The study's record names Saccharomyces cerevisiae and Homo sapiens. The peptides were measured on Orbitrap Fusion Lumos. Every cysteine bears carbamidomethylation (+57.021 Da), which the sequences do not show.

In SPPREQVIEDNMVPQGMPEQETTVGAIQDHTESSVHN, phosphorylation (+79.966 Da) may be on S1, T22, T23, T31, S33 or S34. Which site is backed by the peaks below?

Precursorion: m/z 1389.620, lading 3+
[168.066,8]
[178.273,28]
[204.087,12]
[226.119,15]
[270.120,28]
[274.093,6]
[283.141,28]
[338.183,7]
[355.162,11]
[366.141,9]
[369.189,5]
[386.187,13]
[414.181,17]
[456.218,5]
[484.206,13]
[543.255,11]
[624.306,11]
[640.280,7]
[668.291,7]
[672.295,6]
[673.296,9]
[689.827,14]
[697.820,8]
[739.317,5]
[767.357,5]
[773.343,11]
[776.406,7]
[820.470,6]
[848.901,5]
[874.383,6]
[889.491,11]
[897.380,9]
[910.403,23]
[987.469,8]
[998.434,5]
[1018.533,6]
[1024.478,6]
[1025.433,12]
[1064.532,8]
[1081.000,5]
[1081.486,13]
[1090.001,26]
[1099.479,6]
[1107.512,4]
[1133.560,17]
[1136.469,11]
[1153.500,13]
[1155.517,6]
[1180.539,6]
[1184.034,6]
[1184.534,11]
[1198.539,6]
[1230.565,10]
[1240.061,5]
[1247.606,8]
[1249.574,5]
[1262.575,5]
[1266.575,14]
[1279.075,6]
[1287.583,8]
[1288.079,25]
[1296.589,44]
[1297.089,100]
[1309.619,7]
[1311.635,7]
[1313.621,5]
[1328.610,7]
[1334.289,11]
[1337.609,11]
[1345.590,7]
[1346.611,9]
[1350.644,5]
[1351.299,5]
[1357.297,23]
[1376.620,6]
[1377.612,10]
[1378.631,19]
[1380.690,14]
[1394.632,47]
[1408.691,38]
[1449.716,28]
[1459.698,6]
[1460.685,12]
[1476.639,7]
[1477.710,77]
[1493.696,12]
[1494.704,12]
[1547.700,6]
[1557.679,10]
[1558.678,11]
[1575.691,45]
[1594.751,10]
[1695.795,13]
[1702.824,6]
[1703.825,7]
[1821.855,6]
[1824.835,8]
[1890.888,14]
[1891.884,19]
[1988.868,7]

The ion evidence from y20²⁺ at 1090.001, y24²⁺ at 1296.589 and y16 at 1695.795 matches a modified S1 and not a modification on T22. y20²⁺ at 1090.001, y24²⁺ at 1296.589 and y16 at 1695.795 can be matched with the modification on S1, but not with it on T23. Checked against y20²⁺ at 1090.001, y24²⁺ at 1296.589 and y13 at 1394.632: S1 fits, no fit for T31. S1 is the modified position, so the peptide reads S[Phospho]PPREQVIEDNMVPQGMPEQETTVGAIQDHTESSVHN.

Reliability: 99%
Peaks accounted for: 270.120 (y2); 369.189 (y3); 456.218 (y4); 543.255 (y5); 672.295 (y6); 773.343 (y7); 910.403 (y8); 1025.433 (y9); 1153.500 (y10); 1266.575 (y11); 1337.609 (y12); 1394.632 (y13); 697.820 (y13²⁺); 1493.696 (y14); 1594.751 (y15); 1695.795 (y16); 1824.835 (y17); 1090.001 (y20²⁺); 1155.517 (y21²⁺); 1184.034 (y22²⁺); 1296.589 (y24²⁺); 874.383 (b7); 987.469 (b8); 1345.590 (b11); 673.296 (b11²⁺); 1575.691 (b13); 1988.868 (b17); 1136.469 (y10-NH3); 1376.620 (y13-H2O); 1377.612 (y13-NH3); 1081.000 (y20-H2O²⁺); 1081.486 (y20-NH3²⁺); 1287.583 (y24-H2O²⁺); 1288.079 (y24-NH3²⁺); 776.406 (b7-H3PO4); 889.491 (b8-H3PO4); 1018.533 (b9-H3PO4); 1099.479 (b9-NH3); 1133.560 (b10-H3PO4); 1247.606 (b11-H3PO4); 624.306 (b11-H3PO4²⁺); 689.827 (b12-H3PO4²⁺); 1477.710 (b13-H3PO4); 1557.679 (b13-H2O); 1558.678 (b13-NH3); 1702.824 (b15-H3PO4); 1890.888 (b17-H3PO4); 1547.700 (a13); 226.119 (int PQ); 283.141 (int PQG); 355.162 (int PEQ); 414.181 (int PQGM); 484.206 (int PEQE); 640.280 (int PQGMPE); 1184.534 (y22²⁺ isotope); 1297.089 (y24²⁺ isotope); 1346.611 (b11 isotope); 1494.704 (y14 isotope); 1703.825 (b15-H3PO4 isotope); 1891.884 (b17-H3PO4 isotope)